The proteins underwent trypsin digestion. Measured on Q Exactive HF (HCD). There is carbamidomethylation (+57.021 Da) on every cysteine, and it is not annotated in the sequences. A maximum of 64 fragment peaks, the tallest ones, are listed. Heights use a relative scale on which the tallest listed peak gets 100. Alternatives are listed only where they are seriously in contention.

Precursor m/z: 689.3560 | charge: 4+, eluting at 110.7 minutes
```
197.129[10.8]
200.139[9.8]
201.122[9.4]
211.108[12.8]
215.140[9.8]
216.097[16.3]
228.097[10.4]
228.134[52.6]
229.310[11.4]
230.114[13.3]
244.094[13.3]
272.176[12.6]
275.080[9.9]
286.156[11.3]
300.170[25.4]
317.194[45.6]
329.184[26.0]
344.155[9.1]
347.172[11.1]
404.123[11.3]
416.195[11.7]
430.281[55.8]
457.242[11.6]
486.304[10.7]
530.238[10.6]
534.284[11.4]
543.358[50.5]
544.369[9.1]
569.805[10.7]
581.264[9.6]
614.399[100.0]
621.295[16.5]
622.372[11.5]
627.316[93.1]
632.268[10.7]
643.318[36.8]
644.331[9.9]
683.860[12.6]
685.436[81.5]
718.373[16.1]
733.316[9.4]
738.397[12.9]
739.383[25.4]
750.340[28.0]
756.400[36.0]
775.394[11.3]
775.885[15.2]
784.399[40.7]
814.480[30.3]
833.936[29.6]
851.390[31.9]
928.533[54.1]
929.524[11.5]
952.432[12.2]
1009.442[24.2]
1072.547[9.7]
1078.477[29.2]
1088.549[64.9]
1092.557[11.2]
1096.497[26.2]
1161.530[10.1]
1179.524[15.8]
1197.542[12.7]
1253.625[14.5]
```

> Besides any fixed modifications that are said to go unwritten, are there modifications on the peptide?
Negative.

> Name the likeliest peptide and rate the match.
KLAAHTPGFSGADISNVCNEAALIAAR 99%

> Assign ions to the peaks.
y3 = 317.194; y4 = 430.281; y5 = 543.358; y6 = 614.399; y7 = 685.436; y8 = 814.480; y9 = 928.533; y10 = 1088.549; b6 = 622.372; b11^2+ = 534.284; b12^2+ = 569.805; b13 = 1253.625; b13^2+ = 627.316; b14^2+ = 683.860; b16^2+ = 784.399; b17^2+ = 833.936; y3-NH3 = 300.170; b15-H2O^2+ = 718.373; b16-H2O^2+ = 775.394; b16-NH3^2+ = 775.885; int(IS) = 201.122; int(SGA) = 216.097; int(NE) = 244.094; int(CN) = 275.080; int(CNE) = 404.123